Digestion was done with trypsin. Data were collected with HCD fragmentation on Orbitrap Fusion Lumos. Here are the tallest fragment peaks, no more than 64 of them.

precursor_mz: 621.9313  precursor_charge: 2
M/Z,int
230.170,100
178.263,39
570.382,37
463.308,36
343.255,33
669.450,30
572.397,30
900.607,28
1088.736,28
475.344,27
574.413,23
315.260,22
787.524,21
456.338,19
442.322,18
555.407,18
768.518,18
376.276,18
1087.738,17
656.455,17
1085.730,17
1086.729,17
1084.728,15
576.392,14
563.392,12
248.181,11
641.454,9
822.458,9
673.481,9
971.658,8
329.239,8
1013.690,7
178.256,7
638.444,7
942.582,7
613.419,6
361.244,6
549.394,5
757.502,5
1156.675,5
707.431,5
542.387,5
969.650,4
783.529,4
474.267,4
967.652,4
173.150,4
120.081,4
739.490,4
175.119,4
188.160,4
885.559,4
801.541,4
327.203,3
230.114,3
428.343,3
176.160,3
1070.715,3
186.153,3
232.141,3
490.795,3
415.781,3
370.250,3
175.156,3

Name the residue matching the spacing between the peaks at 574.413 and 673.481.
The difference is 99.068, which corresponds to valine (V), residue mass 99.068.

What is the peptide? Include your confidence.
[+229.1629]-LLNVVK[+229.1629]V (0.99)

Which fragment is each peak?
cleaved tag (230.170), b3 (570.382), b1 (343.255), b4 (669.450), y6 (900.607), y2 (475.344), y3 (574.413), a1 (315.260), y5 (787.524), b2 (456.338), b5 (768.518), y4-NH3 (656.455), b6²⁺ (563.392), a4 (641.454), y4 (673.481), precursor-NH3²⁺ (613.419), a3 (542.387), internal-LNV (327.203), a2 (428.343)

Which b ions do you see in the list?
b1, b2, b3, b4, b5 and b6.

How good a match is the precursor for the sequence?
Calc. m/z 621.9311, error +0.3 ppm.